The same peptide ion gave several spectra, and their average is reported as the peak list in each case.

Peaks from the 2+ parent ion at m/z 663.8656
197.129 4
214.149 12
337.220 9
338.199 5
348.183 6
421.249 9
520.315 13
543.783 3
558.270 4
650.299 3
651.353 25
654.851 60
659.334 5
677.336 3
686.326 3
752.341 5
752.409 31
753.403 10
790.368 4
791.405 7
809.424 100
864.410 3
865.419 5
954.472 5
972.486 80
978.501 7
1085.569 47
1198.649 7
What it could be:
  QLLYGTMVFVR - confident
Elemental formula: C62H99N15O15S
Calculated mass: 1325.7166 Da
Peak labels:
  214.149 a2
  337.220 b3-H2O
  338.199 b3-NH3
  421.249 y3
  520.315 y4
  651.353 y5
  654.851 parent-H2O 2+
  659.334 b6-NH3
  752.409 y6
  753.403 y6 M+1
  790.368 b7-NH3
  791.405 y7-H2O
  809.424 y7
  954.472 y8-H2O
  972.486 y8
  1085.569 y9
  1198.649 y10

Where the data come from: The sample comes from Zea mays. Fragmentation mode: CID.